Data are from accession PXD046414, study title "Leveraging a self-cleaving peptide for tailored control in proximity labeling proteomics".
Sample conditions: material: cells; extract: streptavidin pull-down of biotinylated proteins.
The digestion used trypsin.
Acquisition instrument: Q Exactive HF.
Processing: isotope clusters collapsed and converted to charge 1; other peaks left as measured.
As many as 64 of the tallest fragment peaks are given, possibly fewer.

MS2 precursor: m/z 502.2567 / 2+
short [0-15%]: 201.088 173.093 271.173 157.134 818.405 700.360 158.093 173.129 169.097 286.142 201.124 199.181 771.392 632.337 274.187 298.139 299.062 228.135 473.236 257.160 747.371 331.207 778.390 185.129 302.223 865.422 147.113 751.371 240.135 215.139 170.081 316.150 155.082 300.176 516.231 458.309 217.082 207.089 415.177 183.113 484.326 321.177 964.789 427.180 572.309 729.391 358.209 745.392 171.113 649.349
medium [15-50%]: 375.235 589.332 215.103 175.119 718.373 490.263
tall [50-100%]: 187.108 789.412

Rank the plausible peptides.
#1 DVAEVDTVR - very high, 99%

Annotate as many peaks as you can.
175.119 (y(1)); 274.187 (y(2)); 375.235 (y(3)); 490.263 (y(4)); 589.332 (y(5)); 718.373 (y(6)); 789.412 (y(7)); 215.103 (b(2)); 286.142 (b(3)); 158.093 (y(1)-NH3); 257.160 (y(2)-NH3); 358.209 (y(3)-NH3); 473.236 (y(4)-NH3); 572.309 (y(5)-NH3); 700.360 (y(6)-H2O); 187.108 (a(2)); 171.113 (VA internal); 173.093 (AE-CO internal); 173.129 (TV-CO internal); 183.113 (TV-H2O internal); 201.088 (AE internal); 201.124 (TV internal); 217.082 (DT internal); 298.139 (VDT-H2O internal); 316.150 (VDT internal)

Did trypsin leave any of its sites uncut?
There are none.